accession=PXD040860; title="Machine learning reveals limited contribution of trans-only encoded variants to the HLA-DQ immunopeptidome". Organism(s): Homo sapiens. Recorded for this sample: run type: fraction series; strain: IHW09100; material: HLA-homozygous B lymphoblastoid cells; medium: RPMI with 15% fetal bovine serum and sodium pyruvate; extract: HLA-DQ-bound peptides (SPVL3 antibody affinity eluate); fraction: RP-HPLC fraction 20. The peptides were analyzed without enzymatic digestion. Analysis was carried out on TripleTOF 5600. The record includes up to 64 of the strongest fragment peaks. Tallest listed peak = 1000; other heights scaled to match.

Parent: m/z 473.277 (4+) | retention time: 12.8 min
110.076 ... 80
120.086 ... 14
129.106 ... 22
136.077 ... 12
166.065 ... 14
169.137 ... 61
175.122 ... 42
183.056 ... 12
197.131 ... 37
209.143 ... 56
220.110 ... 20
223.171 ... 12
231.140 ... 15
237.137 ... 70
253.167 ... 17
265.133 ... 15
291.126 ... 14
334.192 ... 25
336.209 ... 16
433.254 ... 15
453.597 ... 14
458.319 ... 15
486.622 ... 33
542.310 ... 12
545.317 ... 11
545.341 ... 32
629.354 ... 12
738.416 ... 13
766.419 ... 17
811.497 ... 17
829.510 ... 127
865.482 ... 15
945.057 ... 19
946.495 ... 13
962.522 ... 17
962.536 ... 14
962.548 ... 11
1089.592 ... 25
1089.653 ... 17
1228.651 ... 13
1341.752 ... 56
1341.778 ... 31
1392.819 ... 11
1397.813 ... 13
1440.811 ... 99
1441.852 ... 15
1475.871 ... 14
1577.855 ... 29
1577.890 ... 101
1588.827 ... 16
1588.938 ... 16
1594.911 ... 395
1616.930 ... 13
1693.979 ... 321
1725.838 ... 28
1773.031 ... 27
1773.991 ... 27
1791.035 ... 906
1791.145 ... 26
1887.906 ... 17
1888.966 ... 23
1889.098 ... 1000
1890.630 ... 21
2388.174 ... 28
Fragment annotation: 175.122 = y(1), 458.319 = y(4), 545.341 = y(5), 829.510 = y(7), 1089.592 = y(9), 453.597 = y(11)^3+, 486.622 = y(12)^3+, 1594.911 = y(13), 1693.979 = y(14), 1791.035 = y(15), 197.131 = b(2), 433.254 = b(4), 811.497 = y(7)-H2O, 1228.651 = y(10)-NH3, 1341.752 = y(11)-NH3, 1440.811 = y(12)-NH3, 1577.890 = y(13)-NH3, 1773.031 = y(15)-H2O, 1773.991 = y(15)-NH3, 169.137 = a(2), 209.143 = int. VH-CO, 237.137 = int. VH, 334.192 = int. PVH, 336.209 = int. VHV
Best hit: VPVHVIRMEQRSGLIR
Certainty: confident
Also possible: none
Modifications: none
Bond coverage: 10 of 15
Precursor neutral mass: 1889.079 Da